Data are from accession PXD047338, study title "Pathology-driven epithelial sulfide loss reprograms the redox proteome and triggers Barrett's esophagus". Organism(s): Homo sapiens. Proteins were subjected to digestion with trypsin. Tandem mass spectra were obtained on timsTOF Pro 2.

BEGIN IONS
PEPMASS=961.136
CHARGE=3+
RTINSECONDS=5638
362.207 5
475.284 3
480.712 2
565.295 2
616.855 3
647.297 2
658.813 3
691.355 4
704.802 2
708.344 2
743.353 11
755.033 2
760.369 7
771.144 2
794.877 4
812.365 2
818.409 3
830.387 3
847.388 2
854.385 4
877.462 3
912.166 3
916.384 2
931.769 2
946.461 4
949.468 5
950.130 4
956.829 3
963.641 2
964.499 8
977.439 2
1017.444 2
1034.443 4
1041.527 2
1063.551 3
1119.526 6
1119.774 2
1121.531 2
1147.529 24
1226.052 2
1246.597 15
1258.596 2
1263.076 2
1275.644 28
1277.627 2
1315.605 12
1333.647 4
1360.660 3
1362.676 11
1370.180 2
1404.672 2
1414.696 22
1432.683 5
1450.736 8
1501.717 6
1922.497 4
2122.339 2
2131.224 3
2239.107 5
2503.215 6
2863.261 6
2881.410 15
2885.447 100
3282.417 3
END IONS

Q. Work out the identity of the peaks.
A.
362.207	y3+ +TNK
475.284	y4+ +L
691.355	y6+ +SE
877.462	y8+ +SV
964.499	y9+ +S
1063.551	y10+ +V
1275.644	y12+ +PD
1362.676	y13+ +S
818.409	y16++ +SVS
743.353	b8+
830.387	b9+ +S
977.439	b10+ +M(ox)
1034.443	b11+ +G
1147.529	b12+ +I
1246.597	b13+ +V
1333.647	b14+ +S
1432.683	b15+ +V
1258.596	y12-NH3+
812.365	b9-H2O+
1315.605	b14-H2O+
1414.696	b15-H2O+
1501.717	b16-H2O+
2881.410	precursor+

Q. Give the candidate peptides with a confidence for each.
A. TPGESSAISM(ox)GIVSVSSPDVSSVSELTNK, probability 98%